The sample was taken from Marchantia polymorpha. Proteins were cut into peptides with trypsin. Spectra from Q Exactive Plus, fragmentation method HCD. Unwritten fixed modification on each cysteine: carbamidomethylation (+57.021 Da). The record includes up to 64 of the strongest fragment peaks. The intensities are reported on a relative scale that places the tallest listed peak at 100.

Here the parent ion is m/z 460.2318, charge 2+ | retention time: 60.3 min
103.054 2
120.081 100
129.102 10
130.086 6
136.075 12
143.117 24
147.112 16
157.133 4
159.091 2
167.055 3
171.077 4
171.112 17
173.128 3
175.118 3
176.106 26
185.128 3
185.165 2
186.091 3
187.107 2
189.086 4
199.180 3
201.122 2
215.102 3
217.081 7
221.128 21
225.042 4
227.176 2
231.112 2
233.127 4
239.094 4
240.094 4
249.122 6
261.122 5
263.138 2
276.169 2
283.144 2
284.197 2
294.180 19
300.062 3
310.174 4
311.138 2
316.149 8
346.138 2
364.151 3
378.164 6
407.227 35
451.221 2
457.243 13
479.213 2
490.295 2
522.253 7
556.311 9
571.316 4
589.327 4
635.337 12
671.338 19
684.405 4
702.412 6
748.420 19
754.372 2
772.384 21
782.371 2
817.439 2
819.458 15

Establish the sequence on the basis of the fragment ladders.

Given a precursor m/z of 460.2318 and a charge of 2+, the neutral mass equals 918.449 Da.

Beginning at water plus a proton (19.018), read the y ions from the C-terminus:
y1 147.112: +128.094 = K
y2 294.180: +147.068 = F
y3 457.243: +163.063 = Y
y4 556.311: +99.068 = V
y5 671.338: +115.027 = D
y6 772.384: +101.046 = T
Final y -> MH+: 147.07 = F

Starting from a proton (1.007), the b series reads from the N-terminus:
b2 249.122: +248.115 = possibly F + T
b3 364.151: +115.029 = D

Result: FTDVYFK, 918.449 Da (calculated).

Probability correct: 99%
What each peak is: imm. F at 120.081; y1-H2O at 129.102; y1-NH3 at 130.086; imm. Y at 136.075; y1 at 147.112; internal DV-CO at 187.107; internal TD-CO at 189.086; internal DV at 215.102; internal TD at 217.081; a2 at 221.128; b2-H2O at 231.112; b2 at 249.122; internal VY at 263.138; y2-H2O at 276.169; internal YF-CO at 283.144; y2 at 294.180; internal YF at 311.138; internal TDV at 316.149; b3-H2O at 346.138; b3 at 364.151; internal DVY at 378.164; p-H2O(2+) at 451.221; y3 at 457.243; internal TDVY at 479.213; y4 at 556.311; y5 at 671.338; y6-H2O at 754.372; y6 at 772.384